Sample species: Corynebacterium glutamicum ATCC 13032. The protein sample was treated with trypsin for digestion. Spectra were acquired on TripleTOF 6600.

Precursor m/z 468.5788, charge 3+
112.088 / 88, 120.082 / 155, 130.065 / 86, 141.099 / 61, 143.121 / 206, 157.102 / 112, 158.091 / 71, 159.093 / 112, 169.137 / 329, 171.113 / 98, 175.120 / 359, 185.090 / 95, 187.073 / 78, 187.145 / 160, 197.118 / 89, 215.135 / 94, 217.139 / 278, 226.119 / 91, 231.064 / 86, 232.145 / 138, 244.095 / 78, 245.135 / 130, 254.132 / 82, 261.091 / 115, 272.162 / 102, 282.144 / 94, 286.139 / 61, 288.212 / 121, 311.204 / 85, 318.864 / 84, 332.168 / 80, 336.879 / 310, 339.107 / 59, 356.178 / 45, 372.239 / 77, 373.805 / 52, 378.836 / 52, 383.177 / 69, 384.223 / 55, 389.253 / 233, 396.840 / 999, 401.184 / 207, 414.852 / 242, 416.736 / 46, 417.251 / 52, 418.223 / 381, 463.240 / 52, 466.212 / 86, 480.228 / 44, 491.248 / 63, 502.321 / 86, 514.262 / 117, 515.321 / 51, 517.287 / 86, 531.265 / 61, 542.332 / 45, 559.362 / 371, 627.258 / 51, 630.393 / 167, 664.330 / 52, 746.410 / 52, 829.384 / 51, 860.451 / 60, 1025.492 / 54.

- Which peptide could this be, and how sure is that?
  * LMEGLDDAGLTLR: 99%

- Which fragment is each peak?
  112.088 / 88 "immonium R-17", 120.082 / 155 "none", 130.065 / 86 "none", 141.099 / 61 "none", 143.121 / 206 "none", 157.102 / 112 "none", 158.091 / 71 "y1-17", 159.093 / 112 "none", 169.137 / 329 "none", 171.113 / 98 "none", 175.120 / 359 "y1", 185.090 / 95 "none", 187.073 / 78 "none", 187.145 / 160 "none", 197.118 / 89 "none", 215.135 / 94 "none", 217.139 / 278 "a2", 226.119 / 91 "none", 231.064 / 86 "none", 232.145 / 138 "none", 244.095 / 78 "int. DAG", 245.135 / 130 "b2", 254.132 / 82 "none", 261.091 / 115 "none", 272.162 / 102 "int. GLT", 282.144 / 94 "none", 286.139 / 61 "int. GLD", 288.212 / 121 "none", 311.204 / 85 "none", 318.864 / 84 "none", 332.168 / 80 "none", 336.879 / 310 "none", 339.107 / 59 "none", 356.178 / 45 "none", 372.239 / 77 "none", 373.805 / 52 "none", 378.836 / 52 "none", 383.177 / 69 "none", 384.223 / 55 "none", 389.253 / 233 "y3", 396.840 / 999 "none", 401.184 / 207 "none", 414.852 / 242 "none", 416.736 / 46 "none", 417.251 / 52 "none", 418.223 / 381 "none", 463.240 / 52 "none", 466.212 / 86 "none", 480.228 / 44 "none", 491.248 / 63 "none", 502.321 / 86 "none", 514.262 / 117 "none", 515.321 / 51 "none", 517.287 / 86 "none", 531.265 / 61 "none", 542.332 / 45 "y5-17", 559.362 / 371 "y5", 627.258 / 51 "none", 630.393 / 167 "y6", 664.330 / 52 "none", 746.410 / 52 "none", 829.384 / 51 "none", 860.451 / 60 "y8", 1025.492 / 54 "none".

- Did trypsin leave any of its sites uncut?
  No, none.

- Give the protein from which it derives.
  3-isopropylmalate dehydratase small subunit (leuD, Q8NQV7), residues 164 to 176.

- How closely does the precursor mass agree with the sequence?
  m/z (calc) = 468.5781; error = +1.4 ppm.

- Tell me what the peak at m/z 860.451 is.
  The identity of the m/z 860.451 peak is y8: the last 8 residues (DDAGLTLR), charge 1+.